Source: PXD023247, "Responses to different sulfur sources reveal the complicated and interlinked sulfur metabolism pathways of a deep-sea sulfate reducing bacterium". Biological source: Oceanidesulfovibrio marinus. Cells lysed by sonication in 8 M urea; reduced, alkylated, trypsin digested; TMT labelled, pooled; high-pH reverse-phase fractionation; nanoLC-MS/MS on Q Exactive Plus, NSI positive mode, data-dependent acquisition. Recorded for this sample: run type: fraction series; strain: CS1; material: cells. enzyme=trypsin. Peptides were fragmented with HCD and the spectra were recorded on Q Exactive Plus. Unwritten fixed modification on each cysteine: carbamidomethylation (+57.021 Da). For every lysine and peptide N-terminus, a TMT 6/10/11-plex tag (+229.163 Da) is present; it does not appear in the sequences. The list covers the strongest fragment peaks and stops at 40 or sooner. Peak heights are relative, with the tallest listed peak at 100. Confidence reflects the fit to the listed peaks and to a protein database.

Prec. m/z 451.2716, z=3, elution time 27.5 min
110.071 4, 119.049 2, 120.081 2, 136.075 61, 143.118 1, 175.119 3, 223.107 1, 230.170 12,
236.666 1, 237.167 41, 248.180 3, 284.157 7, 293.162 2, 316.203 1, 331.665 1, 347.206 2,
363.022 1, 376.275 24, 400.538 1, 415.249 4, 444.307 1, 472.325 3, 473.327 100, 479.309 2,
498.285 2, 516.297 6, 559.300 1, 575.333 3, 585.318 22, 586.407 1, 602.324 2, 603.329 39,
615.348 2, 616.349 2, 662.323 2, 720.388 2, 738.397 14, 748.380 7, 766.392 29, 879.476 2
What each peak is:
473.327 y2
136.075 Imm-Y
237.167 y2++
603.329 b5
766.392 b6
376.275 y1
585.318 b5-H2O
738.397 a6
230.170 cleaved tag
748.380 b6-H2O
516.297 b4
415.249 b3
575.333 a5
498.285 b4-H2O
879.476 b7
586.407 y3
What it could be:
1. GGATSYIPK: secure
PTMs: only the fixed ones | Formula: C56[13C]8H104N12[15N]2O17 | Monoisotopic mass: 1350.7913 Da | Precursor neutral mass: 1350.793 Da | Residues the ladder does not order: G1-A3